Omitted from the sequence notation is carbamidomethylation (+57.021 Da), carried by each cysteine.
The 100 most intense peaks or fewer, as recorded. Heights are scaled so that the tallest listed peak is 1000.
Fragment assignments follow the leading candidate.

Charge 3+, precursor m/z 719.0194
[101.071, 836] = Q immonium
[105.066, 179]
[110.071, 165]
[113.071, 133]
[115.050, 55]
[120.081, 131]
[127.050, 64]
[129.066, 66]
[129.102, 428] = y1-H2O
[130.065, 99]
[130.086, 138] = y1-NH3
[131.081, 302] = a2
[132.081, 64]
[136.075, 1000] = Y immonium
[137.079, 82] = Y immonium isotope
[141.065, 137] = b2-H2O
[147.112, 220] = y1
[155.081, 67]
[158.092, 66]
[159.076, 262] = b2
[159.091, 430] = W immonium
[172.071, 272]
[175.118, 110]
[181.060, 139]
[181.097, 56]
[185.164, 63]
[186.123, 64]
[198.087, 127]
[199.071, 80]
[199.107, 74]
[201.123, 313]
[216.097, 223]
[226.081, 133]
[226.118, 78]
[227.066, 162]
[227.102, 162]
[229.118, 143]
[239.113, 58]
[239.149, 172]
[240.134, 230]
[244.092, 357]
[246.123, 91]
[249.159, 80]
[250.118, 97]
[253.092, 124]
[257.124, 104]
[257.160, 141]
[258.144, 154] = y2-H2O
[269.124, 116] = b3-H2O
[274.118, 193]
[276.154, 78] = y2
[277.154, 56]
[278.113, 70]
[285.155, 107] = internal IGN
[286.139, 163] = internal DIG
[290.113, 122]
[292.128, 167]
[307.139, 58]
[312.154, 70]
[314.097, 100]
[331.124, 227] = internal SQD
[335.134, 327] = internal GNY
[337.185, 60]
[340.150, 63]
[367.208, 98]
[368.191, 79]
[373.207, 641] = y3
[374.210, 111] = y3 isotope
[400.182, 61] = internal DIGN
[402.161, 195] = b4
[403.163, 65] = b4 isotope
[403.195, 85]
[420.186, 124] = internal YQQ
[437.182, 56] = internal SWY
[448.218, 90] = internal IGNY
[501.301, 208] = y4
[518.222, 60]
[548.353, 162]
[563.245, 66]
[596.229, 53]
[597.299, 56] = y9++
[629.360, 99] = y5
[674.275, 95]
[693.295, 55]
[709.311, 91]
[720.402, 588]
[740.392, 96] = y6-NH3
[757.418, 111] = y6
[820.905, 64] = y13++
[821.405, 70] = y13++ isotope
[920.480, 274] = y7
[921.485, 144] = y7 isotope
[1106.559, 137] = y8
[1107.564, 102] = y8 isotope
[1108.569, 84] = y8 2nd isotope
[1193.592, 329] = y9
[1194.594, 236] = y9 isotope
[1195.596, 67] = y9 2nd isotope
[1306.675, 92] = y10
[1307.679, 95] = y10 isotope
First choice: ASQDIGNYLSWYQQKPEK
How sure: 99%
Also possible: -
Mods: none | Molecular formula: C97H143N25O31 | Theoretical neutral mass: 2154.0382 Da | Precursor error: -0.8 ppm | Intensity explained: 55% | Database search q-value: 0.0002 | Taxon: Rattus norvegicus

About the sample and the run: Source species: Rattus norvegicus. Recorded for this sample: method: nanoLC-MS/MS, data-dependent acquisition, label-free. Protease used: trypsin.